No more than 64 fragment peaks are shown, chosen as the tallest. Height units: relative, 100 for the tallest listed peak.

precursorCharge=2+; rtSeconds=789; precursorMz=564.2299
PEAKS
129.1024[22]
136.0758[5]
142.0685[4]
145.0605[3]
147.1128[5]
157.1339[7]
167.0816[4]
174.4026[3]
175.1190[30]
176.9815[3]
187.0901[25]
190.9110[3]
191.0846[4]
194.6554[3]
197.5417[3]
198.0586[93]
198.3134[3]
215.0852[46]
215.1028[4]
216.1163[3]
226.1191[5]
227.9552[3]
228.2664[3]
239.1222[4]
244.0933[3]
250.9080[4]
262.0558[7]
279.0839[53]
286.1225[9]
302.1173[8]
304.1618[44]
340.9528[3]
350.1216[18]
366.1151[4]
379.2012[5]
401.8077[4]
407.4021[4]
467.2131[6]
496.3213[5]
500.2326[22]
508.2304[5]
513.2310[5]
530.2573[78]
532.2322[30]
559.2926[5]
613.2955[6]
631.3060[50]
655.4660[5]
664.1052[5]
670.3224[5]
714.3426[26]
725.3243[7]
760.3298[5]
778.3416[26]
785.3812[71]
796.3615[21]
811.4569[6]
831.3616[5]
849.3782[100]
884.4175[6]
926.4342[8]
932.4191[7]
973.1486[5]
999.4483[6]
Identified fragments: 175.1190 = y1 +R | 304.1618 = y2 +E | 530.2573 = y4 +PE | 631.3060 = y5 +T | 778.3416 = y6 +M[Oxidation] | 849.3782 = y7 +A | 279.0839 = b2 +MM[Oxidation] | 350.1216 = b3 +A | 513.2310 = y4-17 | 613.2955 = y5-18 | 714.3426 = y6-64 | 760.3298 = y6-18 | 785.3812 = y7-64 | 831.3616 = y7-18 | 932.4191 = y8-64 | 215.0852 = b2-64 | 286.1225 = b3-64 | 532.2322 = precursor-64(2+) | 366.1151 = internal M[Oxidation]AM[Oxidation]
Best hit: MM[Oxidation]AM[Oxidation]TPEER
Estimated probability: 70%
Not ruled out: M[Oxidation]MAM[Oxidation]TPEER (25%)
From protein: LTXXQ motif family protein (THSYN_02315, A0A2K8U2U6)
Residues: 71-79
Species: Candidatus Thiodictyon
Neutral mass: 1126.445 Da

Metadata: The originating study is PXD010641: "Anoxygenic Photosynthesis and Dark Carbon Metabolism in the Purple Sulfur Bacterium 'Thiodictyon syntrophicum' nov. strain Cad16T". The sample is from Candidatus Thiodictyon syntrophicum str. Cad16. Experimental condition: strain: Cad16T; genome: GCA_002813775.1; material: cells from in situ dialysis bag culture; medium: autotrophic Pfennig's medium II; setting: Lake Cadagno chemocline, in situ. Peptides were produced with trypsin as the protease. Spectra were acquired by HCD fragmentation; the instrument was Q Exactive.